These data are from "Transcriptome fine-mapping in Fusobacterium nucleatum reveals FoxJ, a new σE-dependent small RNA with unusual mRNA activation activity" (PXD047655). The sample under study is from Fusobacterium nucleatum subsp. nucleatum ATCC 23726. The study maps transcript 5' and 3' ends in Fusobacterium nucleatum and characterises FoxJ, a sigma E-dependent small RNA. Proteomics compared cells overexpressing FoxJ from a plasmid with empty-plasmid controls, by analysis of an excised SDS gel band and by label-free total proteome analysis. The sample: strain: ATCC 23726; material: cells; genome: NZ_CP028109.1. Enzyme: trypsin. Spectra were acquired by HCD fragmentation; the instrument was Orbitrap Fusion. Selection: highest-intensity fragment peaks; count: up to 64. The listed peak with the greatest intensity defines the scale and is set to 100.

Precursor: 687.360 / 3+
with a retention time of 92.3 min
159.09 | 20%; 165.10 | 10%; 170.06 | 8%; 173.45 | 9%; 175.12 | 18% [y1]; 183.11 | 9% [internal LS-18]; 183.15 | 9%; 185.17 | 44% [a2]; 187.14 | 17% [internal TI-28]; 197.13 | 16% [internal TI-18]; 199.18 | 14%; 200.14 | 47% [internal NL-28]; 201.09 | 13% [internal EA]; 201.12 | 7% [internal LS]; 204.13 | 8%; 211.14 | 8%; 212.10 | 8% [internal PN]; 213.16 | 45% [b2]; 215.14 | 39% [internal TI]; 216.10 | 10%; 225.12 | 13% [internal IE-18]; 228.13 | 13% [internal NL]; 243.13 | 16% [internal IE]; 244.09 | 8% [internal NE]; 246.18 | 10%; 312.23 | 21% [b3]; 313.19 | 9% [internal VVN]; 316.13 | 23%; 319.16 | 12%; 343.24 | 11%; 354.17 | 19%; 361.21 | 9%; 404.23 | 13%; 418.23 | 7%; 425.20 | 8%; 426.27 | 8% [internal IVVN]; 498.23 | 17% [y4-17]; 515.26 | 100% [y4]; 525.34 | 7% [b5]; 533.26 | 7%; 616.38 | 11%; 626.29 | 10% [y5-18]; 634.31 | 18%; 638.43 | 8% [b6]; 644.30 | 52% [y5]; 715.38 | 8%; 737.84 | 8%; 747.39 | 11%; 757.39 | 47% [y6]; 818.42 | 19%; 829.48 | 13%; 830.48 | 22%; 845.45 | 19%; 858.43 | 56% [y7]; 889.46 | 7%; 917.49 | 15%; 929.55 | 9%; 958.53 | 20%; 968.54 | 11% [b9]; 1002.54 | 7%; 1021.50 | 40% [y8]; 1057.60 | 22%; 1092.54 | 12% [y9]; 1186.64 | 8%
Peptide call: VIVVNLSNEAYTIEPNER
P(correct): 0.99
Not ruled out: none
Modified residues: none
Monoisotopic mass: 2059.0586 Da
Bonds covered: 11 of 17
Protein: Deoxyuridine 5'-triphosphate nucleotidohydrolase (dut, Q8RER7)
Taxon: Fusobacterium nucleatum
Order taken from the database: V1-I2, V4-N5, S7-E9, P15-E17